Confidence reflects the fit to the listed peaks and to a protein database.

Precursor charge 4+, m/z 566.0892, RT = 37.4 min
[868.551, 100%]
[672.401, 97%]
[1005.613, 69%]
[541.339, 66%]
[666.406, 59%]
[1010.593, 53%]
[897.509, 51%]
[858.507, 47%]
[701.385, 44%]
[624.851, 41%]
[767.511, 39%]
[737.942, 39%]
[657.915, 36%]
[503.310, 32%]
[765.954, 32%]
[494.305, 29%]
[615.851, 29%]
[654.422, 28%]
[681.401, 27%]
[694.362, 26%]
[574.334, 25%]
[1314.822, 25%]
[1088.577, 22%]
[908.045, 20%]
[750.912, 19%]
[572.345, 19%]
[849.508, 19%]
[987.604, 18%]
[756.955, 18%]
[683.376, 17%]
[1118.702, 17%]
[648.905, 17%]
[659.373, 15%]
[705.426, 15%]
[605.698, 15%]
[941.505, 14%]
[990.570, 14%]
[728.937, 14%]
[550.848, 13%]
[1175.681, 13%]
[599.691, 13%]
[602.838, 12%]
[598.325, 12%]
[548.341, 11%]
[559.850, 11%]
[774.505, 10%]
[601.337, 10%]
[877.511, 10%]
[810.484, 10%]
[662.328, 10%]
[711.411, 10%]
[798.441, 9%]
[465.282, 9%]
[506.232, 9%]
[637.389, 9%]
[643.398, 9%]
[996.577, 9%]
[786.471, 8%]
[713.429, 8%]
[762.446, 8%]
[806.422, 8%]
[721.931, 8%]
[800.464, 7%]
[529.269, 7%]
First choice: FVSLVK[Carbamidomethyl]SEPVIHTLLPLSPK, fairly confident, 90%
Molecular formula: C107H177N25O28
Mass error: +3.6 ppm
Matched intensity: 55%
Bond coverage: 13 of 19
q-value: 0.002
Precursor neutral mass: 2260.328 Da
Matched peaks: 541.339 [y5] | 654.422 [y6] | 767.511 [y7] | 868.551 [y8] | 1005.613 [y9] | 503.310 [y9++] | 1118.702 [y10] | 559.850 [y10++] | 1314.822 [y12] | 657.915 [y12++] | 765.954 [y14++] | 858.507 [y15++] | 908.045 [y16++] | 605.698 [y16+++] | 643.398 [y17+++] | 672.401 [y18+++] | 705.426 [y19+++] | 574.334 [b15+++] | 637.389 [y6-NH3] | 987.604 [y9-H2O] | 494.305 [y9-H2O++] | 550.848 [y10-H2O++] | 648.905 [y12-H2O++] | 756.955 [y14-H2O++] | 849.508 [y15-H2O++] | 713.429 [b6-H2O] | 800.464 [b7-H2O] | 465.282 [internal IHTL]

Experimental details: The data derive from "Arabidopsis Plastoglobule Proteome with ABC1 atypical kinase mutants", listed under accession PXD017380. The sample derives from Arabidopsis thaliana. Experimental condition: strain: Col-0; time: 2.5 weeks growth; medium: soil, 16 hour photoperiod. Peptides were generated by digestion with trypsin. Data were collected on Q Exactive.